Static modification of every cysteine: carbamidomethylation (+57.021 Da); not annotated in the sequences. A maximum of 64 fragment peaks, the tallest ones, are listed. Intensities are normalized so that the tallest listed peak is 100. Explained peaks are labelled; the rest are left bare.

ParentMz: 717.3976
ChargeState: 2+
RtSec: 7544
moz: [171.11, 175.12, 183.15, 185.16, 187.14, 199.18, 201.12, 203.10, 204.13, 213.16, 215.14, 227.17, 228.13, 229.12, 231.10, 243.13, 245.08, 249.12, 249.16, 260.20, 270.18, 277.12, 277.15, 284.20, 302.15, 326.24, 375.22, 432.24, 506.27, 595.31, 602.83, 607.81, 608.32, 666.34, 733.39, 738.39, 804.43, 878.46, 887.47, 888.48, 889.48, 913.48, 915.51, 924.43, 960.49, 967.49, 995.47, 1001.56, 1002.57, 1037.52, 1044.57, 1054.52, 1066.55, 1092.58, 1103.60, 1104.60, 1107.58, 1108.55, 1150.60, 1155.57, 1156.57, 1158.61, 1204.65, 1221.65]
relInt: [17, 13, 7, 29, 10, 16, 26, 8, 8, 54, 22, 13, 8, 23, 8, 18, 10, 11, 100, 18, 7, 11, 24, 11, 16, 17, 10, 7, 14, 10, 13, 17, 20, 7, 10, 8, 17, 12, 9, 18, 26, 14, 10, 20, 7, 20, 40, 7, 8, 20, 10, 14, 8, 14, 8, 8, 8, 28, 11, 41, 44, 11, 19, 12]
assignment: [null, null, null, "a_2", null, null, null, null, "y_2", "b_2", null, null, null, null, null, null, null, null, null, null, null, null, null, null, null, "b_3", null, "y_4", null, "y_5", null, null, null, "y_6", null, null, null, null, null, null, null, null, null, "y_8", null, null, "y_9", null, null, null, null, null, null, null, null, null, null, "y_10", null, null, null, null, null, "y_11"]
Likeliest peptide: VLILAEEAYEVGK
Match probability: 0.99
Elemental formula: C66H108N14O21; Calculated mass: 1432.7813 Da; Precursor error: -0.5 ppm; Bonds covered: 8 of 12; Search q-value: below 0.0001; Organism: Aquifex aeolicus; Observed mass: 1432.781 Da
Further peaks fit a co-eluting peptide: YITSYANLMDIK [z=2] - 260.20 is y_2 | 277.15 is b_2 | 375.22 is y_3 | 506.27 is y_4 | 733.39 is y_6 | 804.43 is y_7 | 967.49 is y_8 | 1054.52 is y_9 | 1155.57 is y_10

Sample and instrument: Sample organism: Aquifex aeolicus. Recorded for this sample: strain: VF5; material: cells; medium: SME mineral medium with thiosulfate under H2/CO2; time: late exponential phase; extract: total protein extract (5% SDS), S-Trap digestion. The protease here was trypsin. Acquisition details: instrument Q Exactive, fragmentation HCD.